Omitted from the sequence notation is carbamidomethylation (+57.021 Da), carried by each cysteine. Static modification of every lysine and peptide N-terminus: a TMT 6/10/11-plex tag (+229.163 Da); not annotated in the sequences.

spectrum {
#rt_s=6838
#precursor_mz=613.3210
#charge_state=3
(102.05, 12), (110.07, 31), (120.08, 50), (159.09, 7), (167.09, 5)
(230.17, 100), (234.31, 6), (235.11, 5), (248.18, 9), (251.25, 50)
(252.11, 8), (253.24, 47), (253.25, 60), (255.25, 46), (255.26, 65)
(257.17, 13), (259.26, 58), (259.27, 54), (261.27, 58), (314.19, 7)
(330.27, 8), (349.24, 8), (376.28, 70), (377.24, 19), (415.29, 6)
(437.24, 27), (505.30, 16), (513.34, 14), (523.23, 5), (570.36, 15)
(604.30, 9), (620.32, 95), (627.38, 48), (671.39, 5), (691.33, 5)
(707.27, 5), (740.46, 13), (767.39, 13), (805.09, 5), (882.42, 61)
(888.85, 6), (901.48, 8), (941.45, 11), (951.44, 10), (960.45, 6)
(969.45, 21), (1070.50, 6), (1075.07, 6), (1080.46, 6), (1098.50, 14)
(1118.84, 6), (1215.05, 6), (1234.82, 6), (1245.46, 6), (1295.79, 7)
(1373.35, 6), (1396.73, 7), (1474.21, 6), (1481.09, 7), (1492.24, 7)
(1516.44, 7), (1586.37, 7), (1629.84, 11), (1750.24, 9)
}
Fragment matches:
376.28 → y1 +K
513.34 → y2 +H
257.17 → y2++
570.36 → y3 +G
627.38 → y4 +G
314.19 → y4++
740.46 → y5 +L
377.24 → b1 +F
505.30 → b2 +Q
620.32 → b3 +D
767.39 → b4 +F
882.42 → b5 +D
969.45 → b6 +S
1098.50 → b7 +E
951.44 → b6-H2O
349.24 → a1
1070.50 → a7
252.11 → internal GGH
102.05 → immonium E
110.07 → immonium H
120.08 → immonium F
230.17 → cleaved tag
Peptide candidates:
- FQDFDSELGGHK	0.99
Mods: only the fixed ones
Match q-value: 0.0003
Neutral mass: 1836.941 Da

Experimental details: Organism: Mytilus galloprovincialis. Recorded for this sample: material: oocytes; multiplexed conditions: seawater control, DMSO 1.5 M, ethylene glycol 1.5 M, each cryoprotectant with flash freezing or monitored slow freezing; fraction: 4. Proteolysis: trypsin. The data come from LTQ Orbitrap Elite.